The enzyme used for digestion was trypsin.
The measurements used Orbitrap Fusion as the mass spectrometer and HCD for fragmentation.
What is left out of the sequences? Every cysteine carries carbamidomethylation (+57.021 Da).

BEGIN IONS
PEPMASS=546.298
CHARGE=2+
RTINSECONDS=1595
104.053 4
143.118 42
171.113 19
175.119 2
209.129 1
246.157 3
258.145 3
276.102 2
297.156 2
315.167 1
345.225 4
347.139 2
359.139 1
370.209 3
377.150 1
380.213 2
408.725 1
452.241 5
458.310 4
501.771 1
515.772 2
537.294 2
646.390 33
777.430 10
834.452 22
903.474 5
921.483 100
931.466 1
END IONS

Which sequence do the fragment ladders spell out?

Precursor neutral mass is 1090.581 Da (m/z 546.298, charge state 2+).

Here is the y series, read from the C-terminus and starting from water plus a proton (19.018):
y1 175.119: +156.101 = R
y2 246.157: +71.038 = A
y3 345.225: +99.068 = V
y4 458.310: +113.085 = L/I
y6 646.390: +188.080 = a gap that may be G + M, or S + T (this step gives no order)
y7 777.430: +131.040 = M
y8 834.452: +57.022 = G
y9 921.483: +87.031 = S
Difference between MH+ and the last y ion: 170.11 = a gap that may be A + V, or G + L/I (this step gives no order)

b series, N-terminal end first, starting from the mass of a proton (1.007):
b2 171.113: +170.106 = a gap that may be A + V, or G + L/I (this step gives no order)
b3 258.145: +87.032 = S
b4 315.167: +57.022 = G

Putting the steps together: (170.106 Da)SGM(188.080 Da)LVAR. This is not a full sequence. Any L could be I.

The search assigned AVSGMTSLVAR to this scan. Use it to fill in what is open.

Gap 170.106 -> AV (170.106)
Gap 188.080 -> TS (188.080)
Its calculated mass is 1090.580 Da, and the precursor gives 1090.581.

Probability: 99%
Ion assignments:
104.053 imm M
143.118 a2+
171.113 b2+
175.119 y1+
246.157 y2+
258.145 b3+
276.102 int. SGM
297.156 b4-H2O+
315.167 b4+
345.225 y3+
377.150 int. SGMT
380.213 y7-H2O++
408.725 y8-H2O++
452.241 y9-H2O++
458.310 y4+
501.771 y10-H2O++
537.294 p-H2O++
646.390 y6+
777.430 y7+
834.452 y8+
903.474 y9-H2O+
921.483 y9+